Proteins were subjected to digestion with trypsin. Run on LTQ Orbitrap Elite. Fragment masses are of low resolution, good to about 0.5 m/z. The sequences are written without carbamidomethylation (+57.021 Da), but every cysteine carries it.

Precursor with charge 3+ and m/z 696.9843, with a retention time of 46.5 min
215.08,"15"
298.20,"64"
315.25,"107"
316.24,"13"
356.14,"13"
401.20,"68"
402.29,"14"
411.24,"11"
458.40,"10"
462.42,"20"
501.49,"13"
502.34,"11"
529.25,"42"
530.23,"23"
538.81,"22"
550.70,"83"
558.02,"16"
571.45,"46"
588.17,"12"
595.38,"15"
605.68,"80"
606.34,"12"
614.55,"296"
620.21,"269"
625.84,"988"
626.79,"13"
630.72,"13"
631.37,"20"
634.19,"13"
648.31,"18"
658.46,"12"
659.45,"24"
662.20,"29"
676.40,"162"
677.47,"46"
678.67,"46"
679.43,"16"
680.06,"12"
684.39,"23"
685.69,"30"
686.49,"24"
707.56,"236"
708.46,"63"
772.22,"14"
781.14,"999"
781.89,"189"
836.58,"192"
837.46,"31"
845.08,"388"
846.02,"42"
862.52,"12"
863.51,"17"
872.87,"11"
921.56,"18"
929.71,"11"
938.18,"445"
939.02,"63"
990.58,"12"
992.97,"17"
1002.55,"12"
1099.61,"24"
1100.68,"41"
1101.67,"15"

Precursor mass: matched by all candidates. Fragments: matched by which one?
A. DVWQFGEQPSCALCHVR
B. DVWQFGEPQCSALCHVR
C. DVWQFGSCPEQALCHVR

(A)
Matched b and y ion counts: 20 for A, 16 for B and 12 for C.

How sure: 0.99
Marked peaks:
571.45: y(4)
684.39: y(5)
1099.61: y(9)
550.70: y(9)(2+)
614.55: y(10)(2+)
707.56: y(12)(2+)
781.14: y(13)(2+)
845.08: y(14)(2+)
938.18: y(15)(2+)
625.84: y(15)(3+)
401.20: b(3)
529.25: b(4)
676.40: b(5)
402.29: b(3) isotope
677.47: b(5) isotope